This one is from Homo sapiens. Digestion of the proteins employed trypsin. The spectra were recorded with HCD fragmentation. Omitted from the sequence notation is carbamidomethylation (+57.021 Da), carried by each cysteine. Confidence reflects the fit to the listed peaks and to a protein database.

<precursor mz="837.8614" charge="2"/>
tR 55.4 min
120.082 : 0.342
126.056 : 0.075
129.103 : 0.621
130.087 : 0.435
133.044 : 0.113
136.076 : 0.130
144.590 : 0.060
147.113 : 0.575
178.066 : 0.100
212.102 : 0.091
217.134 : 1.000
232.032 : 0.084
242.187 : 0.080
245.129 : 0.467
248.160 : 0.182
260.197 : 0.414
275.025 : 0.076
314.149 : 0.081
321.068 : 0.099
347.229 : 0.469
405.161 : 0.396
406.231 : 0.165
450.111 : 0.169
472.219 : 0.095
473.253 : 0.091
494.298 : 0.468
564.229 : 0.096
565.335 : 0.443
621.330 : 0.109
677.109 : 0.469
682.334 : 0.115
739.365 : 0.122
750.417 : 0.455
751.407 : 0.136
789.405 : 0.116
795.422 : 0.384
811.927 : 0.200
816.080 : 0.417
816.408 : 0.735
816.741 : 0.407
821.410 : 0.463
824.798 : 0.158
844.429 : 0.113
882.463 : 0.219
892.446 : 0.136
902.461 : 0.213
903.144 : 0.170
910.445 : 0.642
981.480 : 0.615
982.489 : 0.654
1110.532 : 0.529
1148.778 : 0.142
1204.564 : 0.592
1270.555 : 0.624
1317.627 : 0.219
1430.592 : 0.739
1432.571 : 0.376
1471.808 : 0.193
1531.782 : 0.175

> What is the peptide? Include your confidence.
1. PFCCEACGQAFSLK (confidence 99%)

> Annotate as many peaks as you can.
- a2, 217.134
- y12, 1430.592
- y9 M+1, 982.489
- y8, 910.445
- y11, 1270.555
- y1-H2O, 129.103
- y9, 981.480
- y1, 147.113
- y10, 1110.532
- y3, 347.229
- y4, 494.298
- b2, 245.129
- y7, 750.417
- y5, 565.335
- y1-NH3, 130.087
- y2, 260.197
- b3, 405.161
- imm F, 120.082
- int. CCE, 450.111
- y8-H2O, 892.446
- imm C(cam), 133.044
- int. CC, 321.068
- y2-H2O, 242.187

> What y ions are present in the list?
y1, y2, y3, y4, y5, y7, y8, y9, y10, y11 and y12.

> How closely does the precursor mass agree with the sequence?
Calculation gives m/z 837.8573, hence an error of +4.9 ppm.

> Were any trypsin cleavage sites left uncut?
No missed cleavages.

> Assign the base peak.
The peak at m/z 217.134 is the ion a2, which here means the first 2 residues (PF), charge 1+, minus CO.